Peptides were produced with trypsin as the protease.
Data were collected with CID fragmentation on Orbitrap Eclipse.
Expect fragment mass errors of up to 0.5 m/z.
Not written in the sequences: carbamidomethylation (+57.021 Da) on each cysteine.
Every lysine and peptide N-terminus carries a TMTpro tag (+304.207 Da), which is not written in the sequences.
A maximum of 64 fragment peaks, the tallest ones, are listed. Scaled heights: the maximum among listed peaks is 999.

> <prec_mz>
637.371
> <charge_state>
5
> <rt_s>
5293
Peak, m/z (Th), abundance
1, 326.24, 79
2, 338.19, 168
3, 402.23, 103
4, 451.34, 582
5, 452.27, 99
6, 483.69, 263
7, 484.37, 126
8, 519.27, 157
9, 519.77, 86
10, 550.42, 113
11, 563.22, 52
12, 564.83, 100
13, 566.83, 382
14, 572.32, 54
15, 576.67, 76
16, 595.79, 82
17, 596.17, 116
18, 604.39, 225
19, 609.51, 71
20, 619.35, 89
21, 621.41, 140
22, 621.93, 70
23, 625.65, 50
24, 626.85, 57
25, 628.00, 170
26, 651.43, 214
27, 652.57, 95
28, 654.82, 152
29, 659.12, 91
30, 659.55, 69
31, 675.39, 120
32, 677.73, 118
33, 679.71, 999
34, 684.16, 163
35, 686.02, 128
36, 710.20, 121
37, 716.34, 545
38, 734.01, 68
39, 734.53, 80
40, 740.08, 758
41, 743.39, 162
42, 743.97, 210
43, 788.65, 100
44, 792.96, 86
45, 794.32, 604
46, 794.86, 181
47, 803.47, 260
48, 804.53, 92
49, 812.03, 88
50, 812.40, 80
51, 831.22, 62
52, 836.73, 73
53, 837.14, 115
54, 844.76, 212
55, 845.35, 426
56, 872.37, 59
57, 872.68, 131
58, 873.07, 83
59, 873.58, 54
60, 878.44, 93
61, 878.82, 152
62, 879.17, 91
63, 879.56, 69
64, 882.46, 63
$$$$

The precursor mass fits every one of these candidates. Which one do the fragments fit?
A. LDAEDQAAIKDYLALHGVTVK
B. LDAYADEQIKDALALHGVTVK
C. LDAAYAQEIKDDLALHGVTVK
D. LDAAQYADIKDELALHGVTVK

LDAAQYADIKDELALHGVTVK, choice D. The matched b and y ions number 11 for A, 12 for B, 14 for C and 20 for D.

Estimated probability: 0.99
Fragment annotation: 740.08 y15^3+, 794.32 y16^3+, 451.34 y1, 716.34 y14^3+, 803.47 b5, 604.39 b3, 651.43 y3, 743.39 y11^2+, 686.02 y10^2+, 675.39 b4, 550.42 y2, 452.27 y1 iso1, 652.57 y3 iso1, 804.53 b5 iso1, 326.24 y3^2+